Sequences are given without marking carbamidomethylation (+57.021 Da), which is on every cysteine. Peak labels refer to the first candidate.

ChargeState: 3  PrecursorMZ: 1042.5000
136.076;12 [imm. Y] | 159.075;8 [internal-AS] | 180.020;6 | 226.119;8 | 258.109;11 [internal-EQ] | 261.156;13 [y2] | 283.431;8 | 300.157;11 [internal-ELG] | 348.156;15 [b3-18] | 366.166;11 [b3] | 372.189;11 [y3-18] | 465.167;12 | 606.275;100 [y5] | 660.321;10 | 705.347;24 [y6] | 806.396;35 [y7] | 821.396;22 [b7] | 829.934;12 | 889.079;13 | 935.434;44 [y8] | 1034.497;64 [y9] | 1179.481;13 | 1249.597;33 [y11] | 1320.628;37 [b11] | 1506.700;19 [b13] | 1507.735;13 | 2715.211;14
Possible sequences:
#1 TTYVEQVQEELGELGEASQVETVSEENK [90%]
PTMs: none
Molecular formula: C131H209N33O55
Monoisotopic mass: 3124.4572 Da
Bond coverage: 11 of 27
Organism: Homo sapiens
Stretches of unproven order: T1-Y3, V4-V7, Q8-L11, G12-E13, L14-A17, S18-Q19, S24-E26, N27-K28

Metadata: Biological source: Homo sapiens. Fragmented by HCD.